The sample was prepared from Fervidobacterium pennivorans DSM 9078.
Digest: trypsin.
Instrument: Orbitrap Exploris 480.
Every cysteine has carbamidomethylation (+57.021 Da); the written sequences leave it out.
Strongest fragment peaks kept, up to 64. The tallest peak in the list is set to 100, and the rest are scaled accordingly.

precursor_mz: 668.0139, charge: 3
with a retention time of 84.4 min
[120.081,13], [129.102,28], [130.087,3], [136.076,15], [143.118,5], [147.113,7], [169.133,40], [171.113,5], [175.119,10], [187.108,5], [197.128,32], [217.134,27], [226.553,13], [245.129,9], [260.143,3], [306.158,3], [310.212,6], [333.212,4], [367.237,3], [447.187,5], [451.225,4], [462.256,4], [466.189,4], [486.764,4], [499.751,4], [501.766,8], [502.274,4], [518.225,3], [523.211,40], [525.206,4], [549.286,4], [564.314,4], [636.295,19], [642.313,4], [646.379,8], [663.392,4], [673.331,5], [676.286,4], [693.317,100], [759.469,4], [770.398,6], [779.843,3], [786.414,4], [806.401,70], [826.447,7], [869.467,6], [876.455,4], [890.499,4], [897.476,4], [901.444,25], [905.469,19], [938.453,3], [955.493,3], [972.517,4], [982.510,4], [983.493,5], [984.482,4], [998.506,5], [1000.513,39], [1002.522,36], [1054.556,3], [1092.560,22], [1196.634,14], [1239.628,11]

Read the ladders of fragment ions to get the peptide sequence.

Precursor record: m/z 668.0139 | charge 3+ | neutral mass 2001.020 Da.

y series (read from the C-terminus; start 19.018, water plus a proton):
y1 175.119: +156.101 = R
y2 306.158: +131.039 = M
y3 466.189: +160.031 = C(+57.02)
y4 523.211: +57.022 = G
y5 636.295: +113.084 = L/I
y6 693.317: +57.022 = G
y7 806.401: +113.084 = L/I
y8 905.469: +99.068 = V
y9 1002.522: +97.053 = P
Difference between MH+ and the last y ion: 999.51 = a stretch that the mass alone does not identify

The b-ion series, read from the N-terminus, with a start of 1.007 (one proton):
b2 260.143: +259.136 = possibly K + M (order not shown)
b ion 673.331: +413.188 = a stretch that the mass alone does not identify
b ion 786.414: +113.083 = L/I
b ion 901.444: +115.030 = D
b ion 1000.513: +99.069 = V
b ion 1196.634: +196.121 = possibly P + V (order not shown)

Partial sequence: [259.136 Da][413.188 Da]LDVPVLGLGCMR. Leu and Ile weigh the same, so both are written L.

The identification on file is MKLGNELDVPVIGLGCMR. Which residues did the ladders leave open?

259.136 Da is MK, whose residues add up to 259.135.
413.188 Da is LGNE, whose residues add up to 413.191.
The peptide's calculated mass is 2001.021 Da.

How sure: 0.98
Fragment ions: 693.317: y6 | 806.401: y7 | 523.211: y4 | 169.133: internal VP-CO | 1000.513: b9 | 1002.522: y9 | 197.128: internal VP | 901.444: b8 | 905.469: y8 | 636.295: y5 | 1196.634: b11 | 175.119: y1 | 501.766: y9 2+ | 310.212: internal PVI | 171.113: internal LG | 143.118: internal LG-CO | 673.331: b6 | 983.493: b9-NH3 | 982.510: b9-H2O | 676.286: y6-NH3 | 972.517: a9 | 466.189: y3 | 451.225: b8 2+ | 549.286: b10 2+ | 786.414: b7 | 260.143: b2 | 306.158: y2